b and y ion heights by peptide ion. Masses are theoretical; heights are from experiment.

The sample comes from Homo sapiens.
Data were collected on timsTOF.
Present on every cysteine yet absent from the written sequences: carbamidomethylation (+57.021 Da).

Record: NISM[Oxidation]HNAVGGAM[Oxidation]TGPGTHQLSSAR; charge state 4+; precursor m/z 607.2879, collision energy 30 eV
• 399.714 / 684 (y7(2+))
• 420.220 / 279 (y4)
• 527.275 / 599 (y10(2+))
• 555.786 / 720 (y11(2+))
• 599.261 / 509 (b5)
• 606.310 / 557 (y12(2+))
• 608.266 / 999 (b12(2+))
• 661.363 / 266 (y6)
• 679.828 / 769 (y13(2+))
• 713.304 / 696 (b6)
• 743.857 / 642 (y15(2+))
• 772.368 / 612 (y16(2+))
• 784.341 / 61 (b7)
• 798.422 / 484 (y7)
• 821.902 / 581 (y17(2+))
• 883.409 / 406 (b8)
• 899.469 / 406 (y8)
• 956.491 / 303 (y9)
• 997.452 / 388 (b10)
• 1053.544 / 333 (y10)
• 1110.565 / 327 (y11)
• 1211.613 / 67 (y12)

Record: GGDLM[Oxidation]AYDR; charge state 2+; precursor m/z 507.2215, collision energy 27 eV
• 453.209 / 913 (y3)
• 490.197 / 514 (b5)
• 524.246 / 828 (y4)
• 671.282 / 999 (y5)
• 784.366 / 752 (y6)
• 899.393 / 495 (y7)

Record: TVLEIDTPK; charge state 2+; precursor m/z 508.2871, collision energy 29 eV
• 314.207 / 406 (b3)
• 345.213 / 425 (y3)
• 443.250 / 376 (b4)
• 460.240 / 341 (y4)
• 573.324 / 752 (y5)
• 702.367 / 678 (y6)
• 815.451 / 999 (y7)
• 914.519 / 415 (y8)

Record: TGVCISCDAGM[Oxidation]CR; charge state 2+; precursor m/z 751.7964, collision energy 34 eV
• 258.145 / 999 (b3)
• 482.185 / 731 (y3)
• 531.260 / 768 (b5)
• 610.244 / 694 (y5)
• 618.292 / 555 (b6)
• 964.386 / 509 (b9)
• 972.333 / 805 (y8)
• 1085.417 / 833 (y9)
• 1245.448 / 92 (y10)

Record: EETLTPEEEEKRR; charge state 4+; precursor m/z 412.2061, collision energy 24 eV
• 259.092 / 412 (b2)
• 331.220 / 139 (y2)
• 360.140 / 370 (b3)
• 423.725 / 555 (y6(2+))
• 459.315 / 426 (y3)
• 473.224 / 393 (b4)
• 488.246 / 699 (y7(2+))
• 536.773 / 999 (y8(2+))
• 587.297 / 314 (y9(2+))
• 800.367 / 287 (b7)

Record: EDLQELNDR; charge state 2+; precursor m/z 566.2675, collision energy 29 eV
• 290.146 / 404 (y2)
• 358.161 / 733 (b3)
• 404.189 / 999 (y3)
• 486.219 / 58 (b4)
• 517.273 / 626 (y4)
• 615.262 / 369 (b5)
• 646.315 / 635 (y5)
• 728.346 / 231 (b6)
• 774.374 / 746 (y6)
• 887.458 / 266 (y7)
• 1002.485 / 44 (y8)

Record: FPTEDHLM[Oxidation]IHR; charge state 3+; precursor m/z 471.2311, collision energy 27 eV
• 411.724 / 523 (y6(2+))
• 425.262 / 513 (y3)
• 533.759 / 507 (y8(2+))
• 572.297 / 399 (y4)
• 584.282 / 999 (y9(2+))
• 590.246 / 383 (b5)
• 632.809 / 497 (y10(2+))
• 685.381 / 316 (y5)
• 822.440 / 357 (y6)
• 937.467 / 352 (y7)

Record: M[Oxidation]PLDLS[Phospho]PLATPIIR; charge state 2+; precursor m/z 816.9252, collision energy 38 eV
• 245.095 / 274 (b2)
• 288.203 / 281 (y2)
• 358.180 / 461 (b3)
• 473.206 / 321 (b4)
• 498.340 / 999 (y4)
• 586.291 / 341 (b5)
• 599.388 / 885 (y5)
• 670.425 / 732 (y6)
• 753.289 / 147 (b6)
• 783.509 / 224 (y7)
• 850.342 / 180 (b7)
• 880.561 / 652 (y8)
• 963.426 / 180 (b8)
• 1034.463 / 264 (b9)
• 1047.560 / 441 (y9)
• 1135.510 / 227 (b10)
• 1160.644 / 190 (y10)
• 1232.563 / 150 (b11)
• 1275.671 / 130 (y11)
• 1388.755 / 67 (y12)
• 1458.731 / 160 (b13)

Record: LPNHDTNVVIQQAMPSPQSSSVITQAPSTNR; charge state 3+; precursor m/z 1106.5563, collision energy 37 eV
• 574.294 / 820 (y5)
• 645.331 / 999 (y6)
• 715.873 / 804 (b13(2+))
• 773.390 / 349 (y7)
• 786.902 / 585 (y15(2+))
• 874.438 / 487 (y8)
• 987.522 / 422 (y9)
• 1086.590 / 333 (y10)
• 1108.042 / 601 (y21(2+))
• 1166.073 / 634 (b22(2+))
• 1222.616 / 585 (b23(2+))
• 1273.139 / 89 (b24(2+))
• 1372.687 / 211 (b26(2+))
• 1561.779 / 309 (b14)

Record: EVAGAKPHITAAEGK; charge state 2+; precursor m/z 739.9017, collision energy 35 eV
• 333.177 / 541 (y3)
• 404.214 / 458 (y4)
• 475.251 / 550 (y5)
• 576.299 / 798 (y6)
• 790.421 / 541 (b8)
• 826.442 / 999 (y8)
• 903.505 / 431 (b9)
• 923.495 / 898 (y9)
• 1051.589 / 669 (y10)
• 1075.589 / 247 (b11)
• 1146.627 / 806 (b12)
• 1179.648 / 541 (y12)
• 1250.685 / 816 (y13)
• 1275.669 / 770 (b13)

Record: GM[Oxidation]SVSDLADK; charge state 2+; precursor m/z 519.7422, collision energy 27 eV
• 292.096 / 267 (b3)
• 333.177 / 264 (y3)
• 391.165 / 297 (b4)
• 561.288 / 578 (y5)
• 648.320 / 544 (y6)
• 747.388 / 180 (y7)
• 777.345 / 277 (b8)
• 834.420 / 999 (y8)

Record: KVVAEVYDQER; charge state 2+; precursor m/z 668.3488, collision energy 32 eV
• 398.276 / 892 (b4)
• 432.220 / 701 (y3)
• 547.247 / 333 (y4)
• 626.387 / 678 (b6)
• 710.310 / 904 (y5)
• 809.379 / 785 (y6)
• 938.421 / 999 (y7)
• 1009.458 / 904 (y8)
• 1108.527 / 630 (y9)
• 1207.595 / 690 (y10)